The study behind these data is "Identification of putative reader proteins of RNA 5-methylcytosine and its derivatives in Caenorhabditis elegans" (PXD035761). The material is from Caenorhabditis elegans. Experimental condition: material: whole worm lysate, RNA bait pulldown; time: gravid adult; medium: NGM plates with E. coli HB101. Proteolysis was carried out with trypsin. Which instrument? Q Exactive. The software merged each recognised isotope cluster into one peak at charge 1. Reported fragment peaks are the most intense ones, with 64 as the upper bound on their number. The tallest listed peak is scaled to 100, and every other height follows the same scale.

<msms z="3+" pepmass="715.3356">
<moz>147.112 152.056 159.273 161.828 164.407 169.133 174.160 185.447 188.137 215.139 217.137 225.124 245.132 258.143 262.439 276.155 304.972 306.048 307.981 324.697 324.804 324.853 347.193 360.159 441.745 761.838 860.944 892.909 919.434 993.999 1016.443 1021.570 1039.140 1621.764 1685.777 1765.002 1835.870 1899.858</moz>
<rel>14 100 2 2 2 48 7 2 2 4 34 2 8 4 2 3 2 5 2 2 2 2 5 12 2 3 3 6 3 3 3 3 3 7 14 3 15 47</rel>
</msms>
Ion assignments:
y1	147.112
a2	217.137
b2	245.132
y2-H2O	258.143
y2	276.155
y3	347.193
b3	360.159
y15++	892.909
y14-CH4SO	1621.764
y14	1685.777
y16-CH4SO	1835.870
y16	1899.858
Assignment: LMDVYERLDEM[Oxidation]DASLAEK
P(correct): 0.90
Modifications: oxidation on M11 | Chemical formula: C90H146N22O34S2 | Calculated mass: 2142.9813 Da | Precursor mass error: +1.7 ppm | Bonds covered: 6 of 17 | Order taken from the database: L1-M2, Y5-L15